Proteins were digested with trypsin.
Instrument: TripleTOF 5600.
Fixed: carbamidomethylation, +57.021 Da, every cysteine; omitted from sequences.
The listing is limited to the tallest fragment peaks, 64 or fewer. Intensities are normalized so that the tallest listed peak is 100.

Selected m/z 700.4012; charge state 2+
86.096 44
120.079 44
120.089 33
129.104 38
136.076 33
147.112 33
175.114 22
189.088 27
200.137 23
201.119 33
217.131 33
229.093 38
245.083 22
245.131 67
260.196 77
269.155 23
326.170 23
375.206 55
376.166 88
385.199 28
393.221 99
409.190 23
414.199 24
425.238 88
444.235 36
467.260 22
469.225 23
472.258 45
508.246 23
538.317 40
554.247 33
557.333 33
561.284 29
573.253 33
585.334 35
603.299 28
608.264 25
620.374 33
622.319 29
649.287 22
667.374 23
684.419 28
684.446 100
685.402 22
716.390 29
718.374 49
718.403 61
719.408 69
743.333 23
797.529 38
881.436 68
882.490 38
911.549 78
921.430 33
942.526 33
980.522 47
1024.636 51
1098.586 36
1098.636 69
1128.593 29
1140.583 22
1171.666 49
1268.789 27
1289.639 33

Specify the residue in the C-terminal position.
Lysine (K)

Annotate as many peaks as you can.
{"86.10": "imm. L/I", "120.08": "imm. F", "147.11": "y1", "260.20": "y2", "376.17": "b3", "425.24": "int PVLD", "585.33": "int PFINI", "603.30": "b5", "684.42": "y6", "716.39": "b6", "797.53": "y7", "911.55": "y8", "1024.64": "y9"}

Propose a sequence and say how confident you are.
MPFINIPVLDIK
Confidence: secure

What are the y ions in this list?
y1, y2, y6, y7, y8 and y9.

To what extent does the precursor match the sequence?
We calculate m/z 700.4045, so the error is -4.7 ppm.